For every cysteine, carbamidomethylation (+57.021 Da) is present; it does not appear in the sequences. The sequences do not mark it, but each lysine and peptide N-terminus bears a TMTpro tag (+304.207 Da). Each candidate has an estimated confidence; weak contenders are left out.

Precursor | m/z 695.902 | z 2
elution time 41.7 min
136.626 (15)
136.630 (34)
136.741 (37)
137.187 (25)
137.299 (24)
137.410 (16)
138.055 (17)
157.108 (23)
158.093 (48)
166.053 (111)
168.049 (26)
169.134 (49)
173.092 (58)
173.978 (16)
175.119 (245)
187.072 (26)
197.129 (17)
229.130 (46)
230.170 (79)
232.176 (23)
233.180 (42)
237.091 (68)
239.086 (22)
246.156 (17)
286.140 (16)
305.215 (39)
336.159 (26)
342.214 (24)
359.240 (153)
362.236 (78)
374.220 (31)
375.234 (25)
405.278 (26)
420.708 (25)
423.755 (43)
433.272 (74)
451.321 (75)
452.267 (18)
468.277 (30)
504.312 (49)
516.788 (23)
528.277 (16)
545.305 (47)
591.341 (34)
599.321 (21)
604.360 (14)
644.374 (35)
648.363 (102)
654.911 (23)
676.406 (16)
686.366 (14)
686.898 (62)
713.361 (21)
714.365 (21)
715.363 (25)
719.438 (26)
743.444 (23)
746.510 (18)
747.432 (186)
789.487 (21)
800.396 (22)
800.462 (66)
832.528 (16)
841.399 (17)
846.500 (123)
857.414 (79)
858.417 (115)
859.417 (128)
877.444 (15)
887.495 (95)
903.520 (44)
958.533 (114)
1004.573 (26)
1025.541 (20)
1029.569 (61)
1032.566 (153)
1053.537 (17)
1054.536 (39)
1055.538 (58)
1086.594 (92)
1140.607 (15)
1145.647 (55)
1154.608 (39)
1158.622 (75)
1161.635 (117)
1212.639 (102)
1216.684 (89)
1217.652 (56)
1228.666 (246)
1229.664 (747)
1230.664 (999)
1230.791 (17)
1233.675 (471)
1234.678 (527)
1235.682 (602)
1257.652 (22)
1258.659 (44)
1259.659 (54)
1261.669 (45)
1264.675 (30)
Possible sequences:
1. GAASGVVGELAR | very high
Modified residues: only the fixed ones | Elemental formula: C53[13C]7H104N16[15N]2O19 | Calculated mass: 1389.7901 Da | Explained intensity: 27% | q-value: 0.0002 | Protein: Syntaxin-binding protein 5 (Stxbp5, Q8K400) | Protein positions: 1093-1104 | Observed mass: 1389.789 Da | Order not shown by the fragments: none
Annotated peaks: y1 at 175.12 | b6 at 747.43 | b9 at 1032.57 | y3 at 359.24 | b7 at 846.50 | y10 at 958.53 | b5 at 648.36 | y9 at 887.50 | b11 at 1216.68 | b1 at 362.24 | b2 at 433.27 | y8 at 800.46 | precursor-H2O++ at 686.90 | y11 at 1029.57 | b10 at 1145.65 | b3 at 504.31 | y1-NH3 at 158.09 | y5 at 545.31 | y2-NH3 at 229.13 | b8 at 903.52 | tag ion at 305.22 | y6 at 644.37 | b4 at 591.34 | a2 at 405.28 | a9 at 1004.57 | a6 at 719.44 | y3-NH3 at 342.21 | y1-H2O at 157.11 | y7 at 743.44 | y2 at 246.16 | y5-NH3 at 528.28 | int. VGE at 286.14

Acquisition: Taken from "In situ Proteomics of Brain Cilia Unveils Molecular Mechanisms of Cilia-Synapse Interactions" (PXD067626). Source species: Mus musculus. The digestion used trypsin. Precursors were fragmented using HCD.